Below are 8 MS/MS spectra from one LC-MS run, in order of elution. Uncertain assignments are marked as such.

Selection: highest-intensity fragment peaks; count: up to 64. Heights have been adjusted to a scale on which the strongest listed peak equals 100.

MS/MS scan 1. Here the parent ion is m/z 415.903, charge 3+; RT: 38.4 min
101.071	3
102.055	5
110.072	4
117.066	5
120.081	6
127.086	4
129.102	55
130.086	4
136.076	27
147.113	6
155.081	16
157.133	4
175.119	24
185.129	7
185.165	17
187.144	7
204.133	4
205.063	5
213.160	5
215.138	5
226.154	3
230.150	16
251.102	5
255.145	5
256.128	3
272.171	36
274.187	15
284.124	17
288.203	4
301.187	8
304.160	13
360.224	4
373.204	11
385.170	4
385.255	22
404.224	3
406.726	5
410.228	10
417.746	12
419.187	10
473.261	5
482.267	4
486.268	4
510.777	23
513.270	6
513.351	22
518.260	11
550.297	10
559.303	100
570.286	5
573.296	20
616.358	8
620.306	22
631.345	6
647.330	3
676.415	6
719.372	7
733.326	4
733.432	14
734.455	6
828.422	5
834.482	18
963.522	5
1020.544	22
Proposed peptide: KPGETGYKIPR
ID confidence: very strong
Intensity explained: 58% | Bond coverage: 10 of 10 | From protein: 3-oxo-5-alpha-steroid 4-dehydrogenase 1 (Srd5a1, Q68FF9)
Ions assigned: 175.119 y1, 272.171 y2, 385.255 y3, 513.351 y4, 676.415 y5, 733.432 y6, 834.482 y7, 417.746 y7²⁺, 963.522 y8, 482.267 y8²⁺, 1020.544 y9, 510.777 y9²⁺, 559.303 y10²⁺, 373.204 y10³⁺, 226.154 b2, 513.270 b5, 570.286 b6, 255.145 y2-NH3, 473.261 y8-H2O²⁺, 550.297 y10-H2O²⁺, 410.228 prec-NH3³⁺, 127.086 int(PG-CO), 155.081 int(PG), 284.124 int(PGE), 385.170 int(PGET), 102.055 imm(E), 136.076 imm(Y)

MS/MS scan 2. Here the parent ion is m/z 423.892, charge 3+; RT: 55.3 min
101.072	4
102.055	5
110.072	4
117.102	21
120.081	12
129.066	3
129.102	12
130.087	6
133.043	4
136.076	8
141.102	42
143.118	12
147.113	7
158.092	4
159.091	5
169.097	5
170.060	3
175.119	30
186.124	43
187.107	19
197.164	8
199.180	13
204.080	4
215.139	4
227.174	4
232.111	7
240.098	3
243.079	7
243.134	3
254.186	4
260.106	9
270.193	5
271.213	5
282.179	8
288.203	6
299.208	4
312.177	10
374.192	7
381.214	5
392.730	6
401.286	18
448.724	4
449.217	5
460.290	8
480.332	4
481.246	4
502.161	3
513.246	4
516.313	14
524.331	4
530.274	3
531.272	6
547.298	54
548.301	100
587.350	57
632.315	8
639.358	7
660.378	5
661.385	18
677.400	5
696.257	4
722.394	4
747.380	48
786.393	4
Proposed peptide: ILEQM(ox)DVIHR
ID confidence: strong
Intensity explained: 14% | Bond coverage: 6 of 9 | From protein: Dipeptidase 1 (Dpep1, P31428)
Ions assigned: 175.119 y1, 312.177 y2, 524.331 y4, 639.358 y5, 786.393 y6, 227.174 b2, 158.092 y1-NH3, 722.394 y6-CH4SO, 448.724 y7-H2O²⁺, 449.217 y7-NH3²⁺, 513.246 y8-H2O²⁺, 199.180 a2, 101.072 imm(Q), 102.055 imm(E), 110.072 imm(H)

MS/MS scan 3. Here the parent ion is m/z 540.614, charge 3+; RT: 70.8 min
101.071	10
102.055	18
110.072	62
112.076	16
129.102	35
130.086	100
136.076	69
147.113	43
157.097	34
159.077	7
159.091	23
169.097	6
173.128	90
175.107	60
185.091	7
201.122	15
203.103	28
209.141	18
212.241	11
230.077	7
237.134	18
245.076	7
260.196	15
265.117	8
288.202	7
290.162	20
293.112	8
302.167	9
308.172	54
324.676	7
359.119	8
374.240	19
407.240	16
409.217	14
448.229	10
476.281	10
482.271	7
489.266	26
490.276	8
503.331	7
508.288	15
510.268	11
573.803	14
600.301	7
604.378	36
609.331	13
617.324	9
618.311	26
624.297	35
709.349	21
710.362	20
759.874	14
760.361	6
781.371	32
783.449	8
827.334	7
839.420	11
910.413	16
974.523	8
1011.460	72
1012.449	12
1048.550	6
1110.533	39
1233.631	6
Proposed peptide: TVWSTADDKEQLVK
ID confidence: strong
Intensity explained: 28% | Bond coverage: 5 of 13 | From protein: Kunitz-type protease inhibitor 2 (Spint2, Q9WU03)
Ions assigned: 147.113 y1, 974.523 y8, 573.803 y10²⁺, 1233.631 y11, 617.324 y11²⁺, 710.362 y12²⁺, 201.122 b2, 129.102 y1-H2O, 130.086 y1-NH3, 173.128 a2, 101.071 imm(Q), 102.055 imm(E), 159.091 imm(W)

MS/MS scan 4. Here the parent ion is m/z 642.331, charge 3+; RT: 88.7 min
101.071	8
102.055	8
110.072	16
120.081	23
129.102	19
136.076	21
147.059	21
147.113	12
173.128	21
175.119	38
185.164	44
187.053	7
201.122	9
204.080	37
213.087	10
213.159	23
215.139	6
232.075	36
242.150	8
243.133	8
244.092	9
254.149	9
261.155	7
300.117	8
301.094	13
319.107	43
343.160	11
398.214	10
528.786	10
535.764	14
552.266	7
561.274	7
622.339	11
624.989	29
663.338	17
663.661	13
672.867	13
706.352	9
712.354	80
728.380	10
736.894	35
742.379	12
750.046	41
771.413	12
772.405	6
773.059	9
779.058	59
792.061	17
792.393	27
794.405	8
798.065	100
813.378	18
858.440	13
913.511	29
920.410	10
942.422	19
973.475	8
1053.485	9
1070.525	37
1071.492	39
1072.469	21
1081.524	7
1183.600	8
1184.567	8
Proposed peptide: ASIQENVLPDSPLYHNK
ID confidence: very strong
Intensity explained: 18% | Bond coverage: 9 of 16 | From protein: Sphingomyelin phosphodiesterase 4 (Smpd4, Q6ZPR5)
Ions assigned: 147.113 y1, 261.155 y2, 398.214 y3, 561.274 y4, 771.413 y6, 858.440 y7, 973.475 y8, 1070.525 y9, 535.764 y9²⁺, 1183.600 y10, 742.379 b7, 129.102 y1-H2O, 1053.485 y9-NH3, 254.149 b3-H2O, 101.071 imm(Q), 102.055 imm(E), 110.072 imm(H), 136.076 imm(Y)

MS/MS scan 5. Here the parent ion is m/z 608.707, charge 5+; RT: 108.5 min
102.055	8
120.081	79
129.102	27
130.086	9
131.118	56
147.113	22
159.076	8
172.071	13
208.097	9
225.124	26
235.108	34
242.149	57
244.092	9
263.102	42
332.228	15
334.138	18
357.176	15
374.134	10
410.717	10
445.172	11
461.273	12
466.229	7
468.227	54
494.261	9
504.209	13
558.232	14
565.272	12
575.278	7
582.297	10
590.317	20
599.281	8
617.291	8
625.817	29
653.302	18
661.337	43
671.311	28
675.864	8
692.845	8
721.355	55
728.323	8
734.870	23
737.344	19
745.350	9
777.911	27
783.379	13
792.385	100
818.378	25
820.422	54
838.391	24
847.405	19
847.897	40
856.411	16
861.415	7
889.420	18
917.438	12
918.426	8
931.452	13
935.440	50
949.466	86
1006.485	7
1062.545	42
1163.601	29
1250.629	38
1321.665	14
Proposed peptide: TTQQGQVYFLHTQTGVSTWHDPRVPR
ID confidence: weak
Ions assigned: 1062.545 y8, 1163.601 y9, 582.297 y9²⁺, 1250.629 y10, 625.817 y10²⁺, 838.391 b22³⁺, 120.081 imm(F)
Further peaks fit a co-eluting peptide: DGHFTLFAPTNEAFEK (3+, m/z 608.63): 147.113 y1, 671.311 b6, 737.344 y6, 818.378 b7, 935.440 y8

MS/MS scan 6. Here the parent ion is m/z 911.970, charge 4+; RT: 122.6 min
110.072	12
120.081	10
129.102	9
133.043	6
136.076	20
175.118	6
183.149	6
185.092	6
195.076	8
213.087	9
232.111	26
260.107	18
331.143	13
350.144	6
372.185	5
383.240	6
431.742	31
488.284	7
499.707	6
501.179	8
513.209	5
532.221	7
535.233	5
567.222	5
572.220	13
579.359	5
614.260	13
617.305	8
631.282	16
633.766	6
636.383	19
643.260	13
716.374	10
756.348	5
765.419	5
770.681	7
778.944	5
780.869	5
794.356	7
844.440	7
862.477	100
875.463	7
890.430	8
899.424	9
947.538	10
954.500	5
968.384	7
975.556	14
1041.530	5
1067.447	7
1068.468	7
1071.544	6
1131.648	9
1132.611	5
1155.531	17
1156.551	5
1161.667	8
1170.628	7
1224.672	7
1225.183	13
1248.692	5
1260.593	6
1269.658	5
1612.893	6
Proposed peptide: C(cam)VASNVYGM(ox)AQSVVNLSVHGPPTVSVLPEGPVHVK
ID confidence: strong
Intensity explained: 59% | Bond coverage: 15 of 34 | From protein: Basement membrane-specific heparan sulfate proteoglycan core protein (Hspg2, Q05793)
Ions assigned: 383.240 y3, 579.359 y5, 636.383 y6, 765.419 y7, 862.477 y8, 431.742 y8²⁺, 975.556 y9, 488.284 y9²⁺, 1161.667 y11, 1612.893 y16, 1131.648 y22²⁺, 1224.672 y24²⁺, 260.107 b2, 331.143 b3, 532.221 b5, 631.282 b6, 794.356 b7, 129.102 y1-H2O, 614.260 b6-NH3, 133.043 a1, 232.111 a2, 372.185 int(VASN), 617.305 int(PEGPVH), 110.072 imm(H), 136.076 imm(Y), 1225.183 y24²⁺ 13C

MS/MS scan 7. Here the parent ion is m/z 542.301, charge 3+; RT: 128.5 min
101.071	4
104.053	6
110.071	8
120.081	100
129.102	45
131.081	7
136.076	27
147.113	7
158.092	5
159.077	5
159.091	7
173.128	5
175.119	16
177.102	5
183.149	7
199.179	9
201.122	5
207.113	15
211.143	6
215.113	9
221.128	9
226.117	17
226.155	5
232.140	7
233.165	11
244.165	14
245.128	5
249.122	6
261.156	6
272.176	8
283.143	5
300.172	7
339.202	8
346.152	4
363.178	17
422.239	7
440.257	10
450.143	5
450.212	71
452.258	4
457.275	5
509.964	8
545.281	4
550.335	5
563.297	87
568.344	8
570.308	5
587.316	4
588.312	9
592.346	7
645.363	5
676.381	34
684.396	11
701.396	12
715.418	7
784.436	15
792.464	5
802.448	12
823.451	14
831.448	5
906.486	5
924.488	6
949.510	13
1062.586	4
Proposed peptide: AYKPGALTFLLSMGR
ID confidence: very strong
Intensity explained: 68% | Bond coverage: 9 of 14 | From protein: Ferroptosis suppressor protein 1 (Aifm2, Q8BUE4)
Ions assigned: 175.119 y1, 232.140 y2, 363.178 y3, 450.212 y4, 563.297 y5, 676.381 y6, 823.451 y7, 924.488 y8, 588.312 b6, 701.396 b7, 802.448 b8, 949.510 b9, 1062.586 b10, 158.092 y1-NH3, 215.113 y2-NH3, 346.152 y3-NH3, 545.281 y5-H2O, 906.486 y8-H2O, 570.308 b6-H2O, 784.436 b8-H2O, 207.113 a2, 173.128 int(LS-CO), 201.122 int(LS), 221.128 int(TF-CO), 226.117 int(PGA), 226.155 int(KP), 249.122 int(TF), 339.202 int(PGAL), 587.316 int(PGALTF), 104.053 imm(M), 120.081 imm(F), 136.076 imm(Y)

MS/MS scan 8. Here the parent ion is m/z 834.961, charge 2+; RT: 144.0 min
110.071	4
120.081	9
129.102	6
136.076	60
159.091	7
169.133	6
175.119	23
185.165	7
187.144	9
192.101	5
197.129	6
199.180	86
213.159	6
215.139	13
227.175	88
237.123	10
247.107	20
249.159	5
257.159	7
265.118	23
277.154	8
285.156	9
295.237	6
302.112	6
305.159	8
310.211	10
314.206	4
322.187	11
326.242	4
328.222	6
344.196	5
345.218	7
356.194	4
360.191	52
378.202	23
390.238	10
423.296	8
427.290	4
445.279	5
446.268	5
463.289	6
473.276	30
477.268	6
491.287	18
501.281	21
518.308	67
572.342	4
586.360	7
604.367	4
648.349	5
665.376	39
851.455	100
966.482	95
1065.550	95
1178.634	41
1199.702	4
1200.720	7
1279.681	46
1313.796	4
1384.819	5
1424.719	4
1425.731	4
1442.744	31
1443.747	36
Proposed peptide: ILYTLVDWFPVFR
ID confidence: very strong
Intensity explained: 91% | Bond coverage: 10 of 12 | From protein: Transmembrane protein 43 (Tmem43, Q9DBS1)
Ions assigned: 175.119 y1, 322.187 y2, 518.308 y4, 665.376 y5, 851.455 y6, 966.482 y7, 1065.550 y8, 1178.634 y9, 1279.681 y10, 1442.744 y11, 227.175 b2, 390.238 b3, 491.287 b4, 604.367 b5, 305.159 y2-NH3, 501.281 y4-NH3, 648.349 y5-NH3, 1425.731 y11-NH3, 473.276 b4-H2O, 586.360 b5-H2O, 199.180 a2, 463.289 a4, 169.133 int(PV-CO), 185.165 int(LV-CO), 187.144 int(TL-CO), 197.129 int(PV), 213.159 int(LV), 215.139 int(TL), 237.123 int(YT-CO), 247.107 int(YT-H2O), 249.159 int(LY-CO), 265.118 int(YT), 277.154 int(LY), 302.112 int(DW), 314.206 int(TLV), 344.196 int(FPV), 360.191 int(LYT-H2O), 378.202 int(LYT), 477.268 int(YTLV), 120.081 imm(F), 136.076 imm(Y), 159.091 imm(W), 1443.747 y11 13C

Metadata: Sample origin: Mus musculus. The sample: genotype: wild type; material: bladder; extract: integral membrane fraction (carbonate-extracted); time: adult. Digested with trypsin.